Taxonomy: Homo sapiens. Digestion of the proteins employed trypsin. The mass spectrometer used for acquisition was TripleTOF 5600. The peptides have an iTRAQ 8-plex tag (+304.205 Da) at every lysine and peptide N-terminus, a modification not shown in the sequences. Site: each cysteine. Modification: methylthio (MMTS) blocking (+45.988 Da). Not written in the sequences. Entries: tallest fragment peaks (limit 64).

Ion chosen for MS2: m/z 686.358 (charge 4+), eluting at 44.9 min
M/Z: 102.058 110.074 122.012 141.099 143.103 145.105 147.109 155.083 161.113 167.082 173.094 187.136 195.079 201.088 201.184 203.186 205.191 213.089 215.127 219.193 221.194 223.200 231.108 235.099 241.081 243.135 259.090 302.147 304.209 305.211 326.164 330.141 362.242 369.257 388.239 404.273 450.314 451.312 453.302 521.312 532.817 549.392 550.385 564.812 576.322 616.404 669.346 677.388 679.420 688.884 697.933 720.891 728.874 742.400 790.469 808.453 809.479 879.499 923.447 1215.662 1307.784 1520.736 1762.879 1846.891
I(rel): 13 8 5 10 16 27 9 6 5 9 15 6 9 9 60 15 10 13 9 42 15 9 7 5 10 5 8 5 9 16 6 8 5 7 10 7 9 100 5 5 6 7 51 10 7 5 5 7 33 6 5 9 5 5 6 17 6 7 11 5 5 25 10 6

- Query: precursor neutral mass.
  2741.403 Da = 4 × (m/z − 1.00728).

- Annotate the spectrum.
  tag ion (305.211), b1++ (369.257), y1 (451.312), y2 (550.385), b4++ (564.812), y3 (679.420), y4-H2O (790.469), y5 (879.499), b11-H2O++ (923.447), b5 (1215.662), b8 (1520.736), b10 (1762.879), b11-NH3 (1846.891)

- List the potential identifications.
  KM[Oxidation]EDSVGCLETAEEVK
Assignment confidence: 99%